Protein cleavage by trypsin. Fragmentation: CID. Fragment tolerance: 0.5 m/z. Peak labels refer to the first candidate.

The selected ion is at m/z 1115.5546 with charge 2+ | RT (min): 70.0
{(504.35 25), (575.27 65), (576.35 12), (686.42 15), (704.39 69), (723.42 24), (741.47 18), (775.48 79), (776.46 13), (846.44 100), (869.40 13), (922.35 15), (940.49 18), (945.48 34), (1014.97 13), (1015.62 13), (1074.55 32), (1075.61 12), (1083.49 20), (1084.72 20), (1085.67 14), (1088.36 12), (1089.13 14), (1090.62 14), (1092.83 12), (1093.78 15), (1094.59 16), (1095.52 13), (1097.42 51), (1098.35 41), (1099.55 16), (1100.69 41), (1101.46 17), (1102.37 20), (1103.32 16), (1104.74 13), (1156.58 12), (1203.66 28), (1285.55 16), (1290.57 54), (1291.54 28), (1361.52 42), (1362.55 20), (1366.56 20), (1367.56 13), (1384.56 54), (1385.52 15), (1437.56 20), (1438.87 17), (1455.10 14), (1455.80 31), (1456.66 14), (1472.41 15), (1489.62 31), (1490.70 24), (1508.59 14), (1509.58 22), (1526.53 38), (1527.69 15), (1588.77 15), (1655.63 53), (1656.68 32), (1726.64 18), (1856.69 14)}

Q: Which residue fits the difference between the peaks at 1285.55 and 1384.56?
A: gap=99.01; residue=valine (V); residue mass=99.07

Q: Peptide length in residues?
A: Number of residues: 21.

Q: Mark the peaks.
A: 504.35 (y4); 575.27 (y5); 704.39 (y6); 775.48 (y7); 846.44 (y8); 945.48 (y9); 1074.55 (y10); 1203.66 (y11); 1290.57 (y12); 1361.52 (y13); 1489.62 (y14); 1588.77 (y15); 1015.62 (y19^2+); 741.47 (b7); 869.40 (b8); 940.49 (b9); 1156.58 (b11); 1285.55 (b12); 1384.56 (b13); 1455.80 (b14); 1655.63 (b16); 686.42 (y6-H2O); 723.42 (b7-H2O); 922.35 (b9-H2O); 1366.56 (b13-H2O); 1438.87 (b14-NH3); 576.35 (y5 isotope); 776.46 (y7 isotope); 1075.61 (y10 isotope); 1291.54 (y12 isotope); 1362.55 (y13 isotope); 1367.56 (b13-H2O isotope); 1385.52 (b13 isotope); 1456.66 (b14 isotope); 1490.70 (y14 isotope); 1656.68 (b16 isotope)

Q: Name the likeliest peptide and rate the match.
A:
- SILAEQVQASEEVAAEAEEAR 0.99